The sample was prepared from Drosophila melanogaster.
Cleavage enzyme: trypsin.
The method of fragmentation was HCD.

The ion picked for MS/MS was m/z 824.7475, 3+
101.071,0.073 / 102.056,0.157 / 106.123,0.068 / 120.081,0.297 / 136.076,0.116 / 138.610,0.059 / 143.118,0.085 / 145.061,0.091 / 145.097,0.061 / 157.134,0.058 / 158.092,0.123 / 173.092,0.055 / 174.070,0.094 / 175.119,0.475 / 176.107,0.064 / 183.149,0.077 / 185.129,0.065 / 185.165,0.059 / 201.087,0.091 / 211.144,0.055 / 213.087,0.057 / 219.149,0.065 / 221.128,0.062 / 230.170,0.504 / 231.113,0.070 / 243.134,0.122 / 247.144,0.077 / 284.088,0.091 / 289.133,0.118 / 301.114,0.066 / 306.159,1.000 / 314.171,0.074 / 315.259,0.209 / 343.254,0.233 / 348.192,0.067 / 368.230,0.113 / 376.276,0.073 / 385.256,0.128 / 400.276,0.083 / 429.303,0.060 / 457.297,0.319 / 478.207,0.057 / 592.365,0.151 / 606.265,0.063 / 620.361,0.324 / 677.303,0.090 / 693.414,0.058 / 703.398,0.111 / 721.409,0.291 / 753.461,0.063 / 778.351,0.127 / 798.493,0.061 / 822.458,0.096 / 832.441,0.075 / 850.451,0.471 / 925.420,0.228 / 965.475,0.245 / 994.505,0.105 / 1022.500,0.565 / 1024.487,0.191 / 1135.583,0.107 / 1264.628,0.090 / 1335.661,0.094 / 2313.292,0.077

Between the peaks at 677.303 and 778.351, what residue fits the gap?
The difference is 101.048, which corresponds to threonine (T), residue mass 101.048.

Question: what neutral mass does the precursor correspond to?
2471.221 Da, obtained as 3 × (m/z − 1.00728).

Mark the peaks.
175.12 y1 | 306.16 y2 | 478.21 y4 | 606.27 y5 | 677.30 y6 | 778.35 y7 | 925.42 y8 | 1024.49 y9 | 343.25 b1 | 457.30 b2 | 620.36 b3 | 721.41 b4 | 850.45 b5 | 965.48 b6 | 1022.50 b7 | 1135.58 b8 | 1264.63 b9 | 1335.66 b10 | 158.09 y1-NH3 | 289.13 y2-NH3 | 703.40 b4-H2O | 832.44 b5-H2O | 315.26 a1 | 429.30 a2 | 592.37 a3 | 693.41 a4 | 822.46 a5 | 994.51 a7 | 145.10 internal TA-CO | 157.13 internal AI-CO | 173.09 internal TA | 185.13 internal AI | 201.09 internal EA | 219.15 internal VF-CO | 243.13 internal LE | 247.14 internal VF | 301.11 internal QGD | 314.17 internal LEA | 348.19 internal VFT | 101.07 imm Q | 102.06 imm E | 120.08 imm F | 136.08 imm Y | 230.17 intact tag

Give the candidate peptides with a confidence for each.
(+229.16)-LNYTEDGLEAIVFTAQGDMR
ID confidence: 99%

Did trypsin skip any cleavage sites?
No missed cleavages.

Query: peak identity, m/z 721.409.
m/z 721.409 is due to b4, that is, the first 4 residues (LNYT), charge 1+.